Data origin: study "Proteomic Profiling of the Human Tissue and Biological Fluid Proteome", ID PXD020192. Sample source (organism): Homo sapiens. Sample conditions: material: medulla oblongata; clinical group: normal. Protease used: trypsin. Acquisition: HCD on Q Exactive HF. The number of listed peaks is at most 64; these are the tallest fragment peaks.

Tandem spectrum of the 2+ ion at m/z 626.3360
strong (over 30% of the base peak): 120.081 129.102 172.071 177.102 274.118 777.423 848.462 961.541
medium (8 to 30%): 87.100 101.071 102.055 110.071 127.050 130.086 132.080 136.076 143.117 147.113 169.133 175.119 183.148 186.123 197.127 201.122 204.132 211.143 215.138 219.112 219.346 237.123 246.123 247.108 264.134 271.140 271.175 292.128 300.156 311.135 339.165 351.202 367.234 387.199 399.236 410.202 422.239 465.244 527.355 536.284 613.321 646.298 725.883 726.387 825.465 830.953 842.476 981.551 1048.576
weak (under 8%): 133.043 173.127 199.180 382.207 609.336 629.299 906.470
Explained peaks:
  147.11 y1
  204.13 y2
  351.20 y3
  726.39 y6
  825.47 y7
  981.55 y9
  172.07 b2
  271.14 b3
  129.10 y1-H2O
  130.09 y1-NH3
  186.12 y2-H2O
  311.14 b4-NH3
  410.20 b5-NH3
  120.08 imm. F
First choice: GNVGVVLFN[+0.9840]FGK
Conf.: fair
Other contenders: none